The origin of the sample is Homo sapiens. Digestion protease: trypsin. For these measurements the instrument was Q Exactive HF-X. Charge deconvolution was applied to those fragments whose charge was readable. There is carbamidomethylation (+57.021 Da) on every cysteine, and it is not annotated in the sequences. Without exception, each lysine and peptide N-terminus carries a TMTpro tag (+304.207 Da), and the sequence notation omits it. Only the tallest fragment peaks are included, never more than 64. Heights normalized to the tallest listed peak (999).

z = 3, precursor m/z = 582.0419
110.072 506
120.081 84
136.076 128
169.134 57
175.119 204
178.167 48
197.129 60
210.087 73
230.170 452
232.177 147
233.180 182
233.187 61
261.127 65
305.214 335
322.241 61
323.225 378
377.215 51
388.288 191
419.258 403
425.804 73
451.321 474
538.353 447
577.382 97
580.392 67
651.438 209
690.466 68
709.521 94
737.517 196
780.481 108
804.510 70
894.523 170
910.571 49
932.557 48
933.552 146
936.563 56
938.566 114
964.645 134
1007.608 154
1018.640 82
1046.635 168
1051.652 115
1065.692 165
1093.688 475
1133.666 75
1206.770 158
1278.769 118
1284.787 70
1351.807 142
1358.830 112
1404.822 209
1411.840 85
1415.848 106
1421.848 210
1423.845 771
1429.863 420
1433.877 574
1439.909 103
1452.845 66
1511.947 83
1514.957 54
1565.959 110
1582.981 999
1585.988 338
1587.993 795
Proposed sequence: KLNEISK - toss-up / KLNELSK - toss-up
I/L variants: identical fragment masses.
Peak labels under the best match:
110.072 506 unassigned
120.081 84 unassigned
136.076 128 unassigned
169.134 57 unassigned
175.119 204 unassigned
178.167 48 unassigned
197.129 60 unassigned
210.087 73 unassigned
230.170 452 unassigned
232.177 147 unassigned
233.180 182 unassigned
233.187 61 unassigned
261.127 65 unassigned
305.214 335 cleaved tag
322.241 61 unassigned
323.225 378 unassigned
377.215 51 unassigned
388.288 191 unassigned
419.258 403 unassigned
425.804 73 b2^2
451.321 474 y1
538.353 447 y2
577.382 97 unassigned
580.392 67 unassigned
651.438 209 y3
690.466 68 unassigned
709.521 94 a1
737.517 196 b1
780.481 108 y4
804.510 70 unassigned
894.523 170 y5
910.571 49 unassigned
932.557 48 unassigned
933.552 146 unassigned
936.563 56 unassigned
938.566 114 unassigned
964.645 134 b3
1007.608 154 y6
1018.640 82 unassigned
1046.635 168 unassigned
1051.652 115 unassigned
1065.692 165 a4
1093.688 475 b4
1133.666 75 unassigned
1206.770 158 b5
1278.769 118 unassigned
1284.787 70 unassigned
1351.807 142 unassigned
1358.830 112 unassigned
1404.822 209 unassigned
1411.840 85 unassigned
1415.848 106 unassigned
1421.848 210 unassigned
1423.845 771 unassigned
1429.863 420 unassigned
1433.877 574 unassigned
1439.909 103 unassigned
1452.845 66 unassigned
1511.947 83 unassigned
1514.957 54 unassigned
1565.959 110 unassigned
1582.981 999 unassigned
1585.988 338 unassigned
1587.993 795 unassigned